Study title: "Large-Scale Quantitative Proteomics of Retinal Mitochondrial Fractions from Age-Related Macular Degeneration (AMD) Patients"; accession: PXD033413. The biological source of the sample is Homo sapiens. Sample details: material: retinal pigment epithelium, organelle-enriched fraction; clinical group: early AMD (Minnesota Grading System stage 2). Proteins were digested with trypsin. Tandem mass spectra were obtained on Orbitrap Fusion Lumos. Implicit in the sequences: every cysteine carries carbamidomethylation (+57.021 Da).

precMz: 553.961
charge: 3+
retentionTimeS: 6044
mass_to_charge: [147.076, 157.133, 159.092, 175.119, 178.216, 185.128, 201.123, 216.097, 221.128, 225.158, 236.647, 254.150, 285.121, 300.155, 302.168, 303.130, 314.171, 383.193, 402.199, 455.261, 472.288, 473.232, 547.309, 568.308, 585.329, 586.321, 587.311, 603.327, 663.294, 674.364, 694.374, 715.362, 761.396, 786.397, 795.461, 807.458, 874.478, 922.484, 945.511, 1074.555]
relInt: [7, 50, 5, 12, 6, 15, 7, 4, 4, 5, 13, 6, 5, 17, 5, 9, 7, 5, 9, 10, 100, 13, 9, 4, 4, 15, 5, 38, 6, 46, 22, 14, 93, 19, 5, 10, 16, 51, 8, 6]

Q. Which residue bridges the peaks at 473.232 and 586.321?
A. The gap comes to 113.089. The residue that fits is leucine or isoleucine (L/I), residue mass 113.084.

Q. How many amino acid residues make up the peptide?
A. Peptide length = 16 residues.

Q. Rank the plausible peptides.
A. SSQVAIEALSAMPTVR
Confidence in the match: near certain

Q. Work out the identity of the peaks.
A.
a2+	147.076
y1+	175.119
internal-LS	201.123
internal-SQ	216.097
y4++	236.647
b3-H2O+	285.121
y5++	302.168
b3+	303.130
internal-AIE	314.171
b4+	402.199
y4-NH3+	455.261
y4+	472.288
b5+	473.232
b6-H2O+	568.308
b6+	586.321
y5+	603.327
y6+	674.364
b7+	715.362
y7+	761.396
b8+	786.397
y8+	874.478
y9+	945.511
y10+	1074.555
Further peaks fit a co-eluting peptide: AIDLFTDAIK (2+, m/z 553.81): b2+ 185.128, b3+ 300.155, y5+ 547.309, y6+ 694.374, y7+ 807.458, y8+ 922.484